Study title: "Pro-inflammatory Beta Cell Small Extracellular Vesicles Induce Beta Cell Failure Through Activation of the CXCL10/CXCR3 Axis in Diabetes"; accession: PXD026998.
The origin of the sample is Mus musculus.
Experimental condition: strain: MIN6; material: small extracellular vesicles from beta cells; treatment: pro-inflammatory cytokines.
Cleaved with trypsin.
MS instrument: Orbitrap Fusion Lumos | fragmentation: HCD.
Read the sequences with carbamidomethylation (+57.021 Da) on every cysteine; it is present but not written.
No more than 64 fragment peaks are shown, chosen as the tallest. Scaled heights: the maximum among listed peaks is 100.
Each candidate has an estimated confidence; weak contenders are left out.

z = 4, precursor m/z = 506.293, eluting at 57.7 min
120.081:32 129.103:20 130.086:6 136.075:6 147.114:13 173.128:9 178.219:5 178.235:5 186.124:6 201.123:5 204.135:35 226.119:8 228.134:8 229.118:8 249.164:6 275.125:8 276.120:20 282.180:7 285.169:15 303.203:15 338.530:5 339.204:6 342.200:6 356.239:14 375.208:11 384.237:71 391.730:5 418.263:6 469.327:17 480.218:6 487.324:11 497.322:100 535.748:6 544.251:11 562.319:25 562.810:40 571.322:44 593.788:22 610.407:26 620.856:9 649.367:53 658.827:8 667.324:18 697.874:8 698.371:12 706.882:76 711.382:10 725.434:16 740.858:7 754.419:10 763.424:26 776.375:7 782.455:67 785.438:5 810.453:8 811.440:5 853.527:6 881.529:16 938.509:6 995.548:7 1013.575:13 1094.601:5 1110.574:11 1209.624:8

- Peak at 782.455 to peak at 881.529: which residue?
  The gap comes to 99.074. The residue that fits is valine (V), residue mass 99.068.

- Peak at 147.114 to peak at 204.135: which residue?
  Taking the difference yields 57.021, in agreement with glycine (G), residue mass 57.021.

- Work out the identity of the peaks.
  147.11 [y1] | 204.14 [y2] | 303.20 [y3] | 487.32 [y5] | 1013.58 [y10] | 338.53 [y10³⁺] | 571.32 [y11²⁺] | 620.86 [y12²⁺] | 649.37 [y13²⁺] | 706.88 [y14²⁺] | 763.42 [y15²⁺] | 285.17 [b2] | 384.24 [b3] | 497.32 [b4] | 249.16 [b4²⁺] | 610.41 [b5] | 725.43 [b6] | 782.46 [b7] | 391.73 [b7²⁺] | 881.53 [b8] | 129.10 [y1-H2O] | 130.09 [y1-NH3] | 186.12 [y2-H2O] | 562.32 [y11-H2O²⁺] | 562.81 [y11-NH3²⁺] | 697.87 [y14-H2O²⁺] | 698.37 [y14-NH3²⁺] | 754.42 [y15-H2O²⁺] | 356.24 [a3] | 469.33 [a4] | 853.53 [a8] | 201.12 [LN[Deamidated]-CO internal] | 226.12 [QP internal] | 228.13 [QV internal] | 229.12 [LN[Deamidated] internal]

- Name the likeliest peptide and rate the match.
  1. RQVLLN[Deamidated]GVQPSRADALVGK: 99%